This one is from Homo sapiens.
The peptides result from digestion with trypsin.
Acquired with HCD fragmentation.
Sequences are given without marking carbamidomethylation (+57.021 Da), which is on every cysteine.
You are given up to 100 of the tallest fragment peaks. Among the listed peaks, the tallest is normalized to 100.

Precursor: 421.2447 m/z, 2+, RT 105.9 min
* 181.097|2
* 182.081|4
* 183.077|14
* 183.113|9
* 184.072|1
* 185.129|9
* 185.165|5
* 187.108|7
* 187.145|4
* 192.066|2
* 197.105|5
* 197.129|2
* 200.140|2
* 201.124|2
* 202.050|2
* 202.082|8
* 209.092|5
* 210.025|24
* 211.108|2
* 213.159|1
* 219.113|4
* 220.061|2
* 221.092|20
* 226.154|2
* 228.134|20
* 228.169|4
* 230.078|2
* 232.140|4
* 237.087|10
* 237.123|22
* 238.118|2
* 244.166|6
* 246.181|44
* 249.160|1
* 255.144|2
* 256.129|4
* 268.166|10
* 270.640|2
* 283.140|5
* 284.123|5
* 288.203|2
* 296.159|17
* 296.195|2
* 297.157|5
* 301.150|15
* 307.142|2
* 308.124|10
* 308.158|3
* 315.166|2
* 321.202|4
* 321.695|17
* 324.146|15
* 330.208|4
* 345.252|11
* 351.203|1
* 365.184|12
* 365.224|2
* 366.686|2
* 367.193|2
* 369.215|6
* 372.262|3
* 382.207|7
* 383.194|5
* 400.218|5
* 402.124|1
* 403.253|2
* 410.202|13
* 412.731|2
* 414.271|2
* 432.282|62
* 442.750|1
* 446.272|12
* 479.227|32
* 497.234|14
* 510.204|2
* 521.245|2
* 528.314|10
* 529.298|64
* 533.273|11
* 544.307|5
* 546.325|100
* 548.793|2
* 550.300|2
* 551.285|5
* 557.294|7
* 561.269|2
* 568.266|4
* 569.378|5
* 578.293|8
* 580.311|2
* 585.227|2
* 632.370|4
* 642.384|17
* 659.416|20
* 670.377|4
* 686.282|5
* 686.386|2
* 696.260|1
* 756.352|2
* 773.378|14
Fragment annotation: 246.181 -> y2 +VK, 345.252 -> y3 +V, 432.282 -> y4 +S, 546.325 -> y5 +N, 659.416 -> y6 +L, 330.208 -> y6++, 183.077 -> b2 +[-17.0265]-QA, 296.159 -> b3 +L, 410.202 -> b4 +N, 497.234 -> b5 +S, 228.169 -> y2-H2O, 414.271 -> y4-H2O, 528.314 -> y5-H2O, 529.298 -> y5-NH3, 642.384 -> y6-NH3, 321.202 -> y6-H2O++, 321.695 -> y6-NH3++, 479.227 -> b5-H2O, 578.293 -> b6-H2O, 268.166 -> a3, 382.207 -> a4, 412.731 -> prec-NH3++, 184.072 -> int NS-H2O, 185.129 -> int AL, 187.108 -> int SV, 200.140 -> int LN-CO, 202.082 -> int NS, 228.134 -> int LN, 283.140 -> int NSV-H2O, 297.157 -> int LNS-H2O, 301.150 -> int NSV, 315.166 -> int LNS, 400.218 -> int NSVV
Best candidate: [-17.0265]-QALNSVVK, probability 98%
Modifications: cyclisation to pyroglutamate on the N-terminus; Theoretical neutral mass: 840.4705 Da; Precursor error: +5.1 ppm; Matched intensity: 63%; Bond coverage: 5 of 7; Source protein: TBC1 domain family member 23 (TBC1D23, Q9NUY8); Measured neutral mass: 840.475 Da; Order taken from the database: Q1-A2, V7-K8